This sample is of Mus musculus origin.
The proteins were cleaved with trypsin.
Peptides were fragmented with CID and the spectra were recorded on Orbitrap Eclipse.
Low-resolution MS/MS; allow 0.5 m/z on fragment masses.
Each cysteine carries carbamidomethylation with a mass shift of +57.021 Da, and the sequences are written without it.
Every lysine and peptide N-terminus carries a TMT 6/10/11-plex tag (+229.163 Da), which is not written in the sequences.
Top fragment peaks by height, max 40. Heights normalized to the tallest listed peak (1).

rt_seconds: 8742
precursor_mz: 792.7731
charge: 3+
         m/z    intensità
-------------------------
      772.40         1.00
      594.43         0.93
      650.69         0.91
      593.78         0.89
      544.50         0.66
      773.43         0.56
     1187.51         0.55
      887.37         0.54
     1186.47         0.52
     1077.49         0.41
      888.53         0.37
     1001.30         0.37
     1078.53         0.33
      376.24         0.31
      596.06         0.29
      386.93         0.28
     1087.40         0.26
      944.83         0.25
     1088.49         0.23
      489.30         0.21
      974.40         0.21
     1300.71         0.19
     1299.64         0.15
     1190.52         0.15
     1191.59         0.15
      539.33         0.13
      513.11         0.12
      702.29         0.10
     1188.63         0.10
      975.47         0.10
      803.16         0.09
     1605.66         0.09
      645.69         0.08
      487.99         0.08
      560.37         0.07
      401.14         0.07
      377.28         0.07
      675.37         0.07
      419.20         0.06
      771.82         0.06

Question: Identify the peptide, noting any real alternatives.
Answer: IAVGSDSDLVIW(kyn)DPDALK
Confidence: 90%
Lower-ranked matches: nothing close

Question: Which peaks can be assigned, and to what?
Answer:
376.24	y1
377.28	y1 iso1
386.93	y5++ or b6++
489.30	y2
539.33	y7++
544.50	b9++
560.37	y3
593.78	b10++
596.06	y8++
645.69	y9++
650.69	b11++
675.37	y4
702.29	y10++
772.40	y5 or b6
803.16	y12++ or b13++
887.37	y6
888.53	y6 iso1
944.83	b16++
974.40	b8
975.47	b8 iso1
1001.30	b17++
1077.49	y7
1078.53	y7 iso1
1087.40	b9
1088.49	b9 iso1
1186.47	b10
1190.52	y8
1299.64	b11

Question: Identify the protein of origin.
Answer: Dihydropyrimidinase-related protein 3 (Dpysl3, Q62188), residues 401 to 418.